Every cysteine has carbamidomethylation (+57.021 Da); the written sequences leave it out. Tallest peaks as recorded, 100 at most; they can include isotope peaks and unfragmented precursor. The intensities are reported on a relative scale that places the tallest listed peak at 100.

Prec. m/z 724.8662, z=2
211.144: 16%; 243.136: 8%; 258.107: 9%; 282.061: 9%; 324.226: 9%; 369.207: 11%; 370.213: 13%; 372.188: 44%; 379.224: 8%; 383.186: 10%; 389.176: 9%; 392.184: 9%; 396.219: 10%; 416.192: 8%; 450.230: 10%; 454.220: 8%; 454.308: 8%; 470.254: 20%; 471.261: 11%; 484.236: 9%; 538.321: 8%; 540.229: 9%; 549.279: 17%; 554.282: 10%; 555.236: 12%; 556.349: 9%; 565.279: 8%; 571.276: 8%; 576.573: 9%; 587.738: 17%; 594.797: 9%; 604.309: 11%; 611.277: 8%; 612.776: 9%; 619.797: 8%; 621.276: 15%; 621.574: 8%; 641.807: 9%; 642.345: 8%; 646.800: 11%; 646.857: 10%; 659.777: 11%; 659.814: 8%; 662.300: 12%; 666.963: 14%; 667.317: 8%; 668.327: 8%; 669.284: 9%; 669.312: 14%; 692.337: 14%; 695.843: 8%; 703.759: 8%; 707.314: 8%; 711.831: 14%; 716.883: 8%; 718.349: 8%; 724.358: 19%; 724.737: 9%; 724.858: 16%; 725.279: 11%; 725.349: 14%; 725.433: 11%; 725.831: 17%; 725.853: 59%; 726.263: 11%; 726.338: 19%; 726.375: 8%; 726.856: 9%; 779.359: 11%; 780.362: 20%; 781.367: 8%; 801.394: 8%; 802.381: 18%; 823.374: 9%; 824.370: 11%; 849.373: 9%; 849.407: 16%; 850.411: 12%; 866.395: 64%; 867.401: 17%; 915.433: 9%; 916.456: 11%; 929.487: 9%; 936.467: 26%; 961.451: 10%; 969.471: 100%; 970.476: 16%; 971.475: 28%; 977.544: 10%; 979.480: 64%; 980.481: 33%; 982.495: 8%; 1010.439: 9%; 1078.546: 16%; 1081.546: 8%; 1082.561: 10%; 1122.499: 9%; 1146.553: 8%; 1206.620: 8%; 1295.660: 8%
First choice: LEQVLSSMK(carb)ENK (confidence 0.85)
Chemical formula: C60H105N17O22S
Monoisotopic mass: 1447.7341 Da
Residues whose order the peaks leave open: L1-E2, M8-E10, N11-K12
What each peak is: 692.34 is y5, 779.36 is y6, 866.40 is y7, 979.48 is y8, 1078.55 is y9, 1206.62 is y10, 243.14 is b2, 470.25 is b4, 594.80 is b10²⁺, 372.19 is y3-H2O, 849.37 is y7-NH3, 961.45 is y8-H2O, 659.81 is y11-NH3²⁺, 471.26 is b4 iso1, 867.40 is y7 iso1, 980.48 is y8 iso1

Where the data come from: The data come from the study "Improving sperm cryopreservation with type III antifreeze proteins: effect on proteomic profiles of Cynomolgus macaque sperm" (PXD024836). Conditions of this sample: organism: Macaca fascicularis; material: sperm. The proteins had been digested by trypsin. Run on timsTOF Pro.